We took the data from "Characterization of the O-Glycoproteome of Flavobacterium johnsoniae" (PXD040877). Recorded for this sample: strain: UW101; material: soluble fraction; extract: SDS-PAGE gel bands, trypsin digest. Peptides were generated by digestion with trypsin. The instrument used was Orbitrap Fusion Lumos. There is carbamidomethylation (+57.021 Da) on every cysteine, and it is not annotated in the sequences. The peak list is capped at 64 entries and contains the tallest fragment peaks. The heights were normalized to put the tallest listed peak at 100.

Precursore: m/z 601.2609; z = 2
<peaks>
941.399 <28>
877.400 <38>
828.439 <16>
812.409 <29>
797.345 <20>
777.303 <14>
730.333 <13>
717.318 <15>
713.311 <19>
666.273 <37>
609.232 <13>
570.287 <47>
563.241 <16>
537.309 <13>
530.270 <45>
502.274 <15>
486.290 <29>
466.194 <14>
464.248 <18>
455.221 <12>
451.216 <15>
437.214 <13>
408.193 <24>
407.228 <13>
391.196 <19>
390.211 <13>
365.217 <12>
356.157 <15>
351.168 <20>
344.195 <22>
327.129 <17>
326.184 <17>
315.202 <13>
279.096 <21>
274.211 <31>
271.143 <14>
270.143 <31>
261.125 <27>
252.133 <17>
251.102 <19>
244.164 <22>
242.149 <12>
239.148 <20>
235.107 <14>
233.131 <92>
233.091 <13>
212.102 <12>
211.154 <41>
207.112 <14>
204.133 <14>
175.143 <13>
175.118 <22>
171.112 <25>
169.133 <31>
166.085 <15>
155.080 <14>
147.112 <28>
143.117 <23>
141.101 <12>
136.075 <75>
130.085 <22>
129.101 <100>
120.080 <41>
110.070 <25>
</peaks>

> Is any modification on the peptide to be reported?
Yes. Present: oxidation on M1 and oxidation on M8.

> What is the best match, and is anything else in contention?
M[Oxidation]LFQAEDM[Oxidation]GK (near certain, 99%)

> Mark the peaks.
129.101: y1-H2O, 233.131: a2, 120.080: Imm-F, 877.400: y8-CH4SO, 666.273: y6, 941.399: y8, 147.112: y1, 261.125: b2, 408.193: b3, 344.195: b3-CH4SO, 130.085: y1-NH3, 351.168: y3, 777.303: y7-NH3, 204.133: y2, 466.194: y4, 730.333: y7-CH4SO